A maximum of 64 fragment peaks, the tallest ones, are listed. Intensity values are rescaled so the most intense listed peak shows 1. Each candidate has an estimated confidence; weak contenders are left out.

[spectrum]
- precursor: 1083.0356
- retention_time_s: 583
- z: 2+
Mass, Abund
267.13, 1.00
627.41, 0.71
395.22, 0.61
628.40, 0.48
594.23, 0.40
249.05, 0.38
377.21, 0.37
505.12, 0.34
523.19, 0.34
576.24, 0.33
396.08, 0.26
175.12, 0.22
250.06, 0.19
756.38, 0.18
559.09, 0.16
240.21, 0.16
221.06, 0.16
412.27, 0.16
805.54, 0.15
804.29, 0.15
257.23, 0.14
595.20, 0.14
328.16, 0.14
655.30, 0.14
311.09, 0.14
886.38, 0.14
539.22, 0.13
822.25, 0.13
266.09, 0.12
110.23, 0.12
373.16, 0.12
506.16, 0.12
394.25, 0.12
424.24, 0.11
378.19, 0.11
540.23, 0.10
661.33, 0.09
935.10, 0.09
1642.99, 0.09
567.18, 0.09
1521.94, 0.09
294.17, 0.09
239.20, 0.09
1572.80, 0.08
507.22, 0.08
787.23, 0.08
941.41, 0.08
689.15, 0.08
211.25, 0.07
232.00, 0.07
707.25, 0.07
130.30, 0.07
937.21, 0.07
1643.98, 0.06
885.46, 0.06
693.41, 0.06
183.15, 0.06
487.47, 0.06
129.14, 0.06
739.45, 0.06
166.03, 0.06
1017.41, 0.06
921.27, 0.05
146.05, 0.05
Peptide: EHQQALDVLDMEEPINKR
Certainty: 0.99
Modifications: none
Elemental formula: C91H149N27O32S
Theoretical neutral mass: 2164.0583 Da
Intensity explained: 55%
Backbone bonds with an ion: 9 of 17
Precursor neutral mass: 2164.057 Da
Order taken from the database: E1-H2, D7-M11, P14-K17
Marked peaks: 110.23 immonium H; 175.12 y(1); 239.20 a(2); 249.05 b(2)-H2O; 267.13 b(2); 377.21 b(3)-H2O; 395.22 b(3); 505.12 b(4)-H2O; 523.19 b(4); 576.24 b(5)-H2O; 594.23 b(5); 595.20 b(5) 13C; 627.41 y(5); 707.25 b(6); 739.45 y(6)-NH3; 756.38 y(6); 804.29 b(7)-H2O; 822.25 b(7) or y(14)++; 885.46 y(7); 1017.41 b(9)-NH3; 1642.99 y(14); 1643.98 y(14) 13C

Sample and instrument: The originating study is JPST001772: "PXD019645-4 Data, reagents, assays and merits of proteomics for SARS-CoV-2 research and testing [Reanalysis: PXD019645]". Cleaved with trypsin. Acquired on Orbitrap Fusion Lumos. The fragment scans are low resolution (about ±0.5 m/z).